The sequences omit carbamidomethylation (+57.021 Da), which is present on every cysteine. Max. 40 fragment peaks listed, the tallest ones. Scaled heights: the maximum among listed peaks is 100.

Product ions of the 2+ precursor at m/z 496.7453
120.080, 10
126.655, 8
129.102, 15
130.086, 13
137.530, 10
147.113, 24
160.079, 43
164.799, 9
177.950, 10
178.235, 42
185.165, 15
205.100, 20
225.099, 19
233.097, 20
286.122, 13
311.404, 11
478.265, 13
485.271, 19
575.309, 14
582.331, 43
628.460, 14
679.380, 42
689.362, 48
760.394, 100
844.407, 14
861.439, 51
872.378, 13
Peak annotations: 205.100 a2, 233.097 b2, 286.122 b3-18, 575.309 y5, 689.362 y6, 760.394 y7, 844.407 y8-17, 861.439 y8
Best candidate: MTANSAELR
Confidence: firm, 99%
Chemical formula: C39H69N13O15S; Theoretical neutral mass: 991.4757 Da; Bonds covered: 4 of 8; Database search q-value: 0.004; Protein match: Nuclear pore complex protein (LOC113505821, A0A7E5WVA0); Residues: 643-651; Organism: Trichoplusia ni; Measured neutral mass: 991.476 Da

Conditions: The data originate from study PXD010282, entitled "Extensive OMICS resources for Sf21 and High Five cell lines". Organisms in this study: Spodoptera frugiperda and Trichoplusia ni. Sample conditions: strain: High Five; material: cells; extract: tryptic peptides, high pH reversed-phase prefractionated; method: MaxQuant Andromeda peak list, HCD FTMS. Peptides were generated by digestion with trypsin. Where isotope peaks gave a fragment's charge, it was converted to its singly charged m/z.